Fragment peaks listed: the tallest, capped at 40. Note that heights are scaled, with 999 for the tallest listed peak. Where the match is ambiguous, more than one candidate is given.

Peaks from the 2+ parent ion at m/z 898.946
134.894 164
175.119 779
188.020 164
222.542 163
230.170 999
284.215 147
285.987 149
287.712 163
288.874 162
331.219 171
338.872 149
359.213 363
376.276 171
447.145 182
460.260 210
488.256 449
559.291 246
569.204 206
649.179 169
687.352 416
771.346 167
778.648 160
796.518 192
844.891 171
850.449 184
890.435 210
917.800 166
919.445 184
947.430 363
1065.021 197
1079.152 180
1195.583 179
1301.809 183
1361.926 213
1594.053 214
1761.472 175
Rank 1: [TMT6plex]-EEAQMEVEQYRR
ID confidence: near certain, 99%
Alternative assignments: none close
Modified residues: a TMT 6/10/11-plex tag on the N-terminus; Chemical formula: C72[13C]4H122N21[15N]O26S; Calculated mass: 1795.8726 Da; Backbone bonds with an ion: 7 of 11; Source protein: V-type proton ATPase subunit G 2 (Atp6v1g2, Q9WTT4); Protein positions: 38-49; Species: Mus musculus; Observed mass: 1795.877 Da; Residues whose order the peaks leave open: M5-E6, V7-Y10
Marked peaks:
* 230.170 = intact tag
* 175.119 = y(1)
* 488.256 = b(2)
* 687.352 = b(4)
* 947.430 = b(6)
* 359.213 = b(1)
* 559.291 = b(3)
* 460.260 = a(2)
* 890.435 = prec-NH3++
* 919.445 = a(6)
* 850.449 = y(6)
* 331.219 = y(2)

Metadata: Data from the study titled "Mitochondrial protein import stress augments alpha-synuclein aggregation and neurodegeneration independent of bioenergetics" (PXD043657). Sampled organism(s): Mus musculus. The sample: material: spinal cord, Triton X-100 insoluble fraction; extract: 0.5% Triton X-100 insoluble fraction. Enzymatic digestion was performed using trypsin. Instrument of acquisition: Orbitrap Fusion Lumos.